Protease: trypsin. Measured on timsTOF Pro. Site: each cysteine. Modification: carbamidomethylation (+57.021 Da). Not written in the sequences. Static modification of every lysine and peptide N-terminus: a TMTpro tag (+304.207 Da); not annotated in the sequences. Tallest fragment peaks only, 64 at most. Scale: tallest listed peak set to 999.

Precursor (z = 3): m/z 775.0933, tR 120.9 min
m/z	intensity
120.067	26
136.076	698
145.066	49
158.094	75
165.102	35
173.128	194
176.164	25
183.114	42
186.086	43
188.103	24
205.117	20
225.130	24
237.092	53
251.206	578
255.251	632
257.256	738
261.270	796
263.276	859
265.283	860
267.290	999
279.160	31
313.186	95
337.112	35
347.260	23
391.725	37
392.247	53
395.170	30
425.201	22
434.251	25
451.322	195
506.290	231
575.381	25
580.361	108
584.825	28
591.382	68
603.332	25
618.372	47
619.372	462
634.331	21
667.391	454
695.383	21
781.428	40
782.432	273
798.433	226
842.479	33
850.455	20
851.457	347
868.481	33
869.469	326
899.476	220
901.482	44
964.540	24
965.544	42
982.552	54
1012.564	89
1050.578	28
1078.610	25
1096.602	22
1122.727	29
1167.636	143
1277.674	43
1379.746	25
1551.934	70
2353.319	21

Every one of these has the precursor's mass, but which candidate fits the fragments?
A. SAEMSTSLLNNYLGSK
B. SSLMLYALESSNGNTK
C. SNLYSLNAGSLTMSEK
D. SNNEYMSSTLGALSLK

Option C: SNLYSLNAGSLTMSEK.

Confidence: 0.90
Peak labels: 136.076 = Imm-Y, 392.247 = b1, 451.322 = y1, 506.290 = b2, 580.361 = y2, 591.382 = a3, 619.372 = b3, 667.391 = y3, 782.432 = b4, 798.433 = y4, 851.457 = b5-H2O, 869.469 = b5, 899.476 = y5, 964.540 = b6-H2O, 982.552 = b6, 1012.564 = y6, 1096.602 = b7, 1167.636 = b8